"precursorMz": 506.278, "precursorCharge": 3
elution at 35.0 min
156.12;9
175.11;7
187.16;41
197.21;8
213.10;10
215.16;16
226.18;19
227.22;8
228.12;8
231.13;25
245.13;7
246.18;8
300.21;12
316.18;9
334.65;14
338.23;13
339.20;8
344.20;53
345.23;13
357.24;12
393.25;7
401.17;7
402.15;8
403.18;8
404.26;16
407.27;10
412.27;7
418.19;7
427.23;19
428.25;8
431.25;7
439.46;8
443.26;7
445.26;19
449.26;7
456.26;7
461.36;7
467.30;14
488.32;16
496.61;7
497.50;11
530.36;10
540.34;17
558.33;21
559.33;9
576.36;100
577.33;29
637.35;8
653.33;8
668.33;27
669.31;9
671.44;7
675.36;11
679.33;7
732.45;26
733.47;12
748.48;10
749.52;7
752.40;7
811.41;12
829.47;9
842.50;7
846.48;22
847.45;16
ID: TLTEIINGVGDGTVK
Probability correct: 98%
Other candidates: none close
Mods: none
Formula: C65H113N17O24
Calculated mass: 1515.8144 Da
Matched intensity: 49%
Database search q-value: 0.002
Residues whose order the peaks leave open: T1-L2, G10-D11, G12-T13, V14-K15
Annotated peaks: 187.16 [a2], 215.16 [b2], 246.18 [y2], 316.18 [b3], 338.23 [y7^2], 393.25 [b7^2], 404.26 [y4], 427.23 [b4-H2O], 428.25 [b4-H2O+i], 445.26 [b4], 530.36 [a5], 540.34 [b5-H2O], 558.33 [b5], 576.36 [y6], 577.33 [y6+i], 671.44 [b6], 675.36 [y7], 732.45 [y8], 733.47 [y8+i], 829.47 [y9-NH3], 842.50 [b8], 846.48 [y9], 847.45 [y9+i]

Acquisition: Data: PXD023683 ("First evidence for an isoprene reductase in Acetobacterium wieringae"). Recorded for this sample: organism: enrichment culture (Acetobacterium wieringae and Comamonas sp.); material: cells; medium: H2/bicarbonate minimal medium; treatment: no isoprene; time: 10 days. Protease used: trypsin. Peptides were fragmented with HCD and the spectra were recorded on Orbitrap Fusion Lumos. Fragment m/z values are accurate only to about 0.5.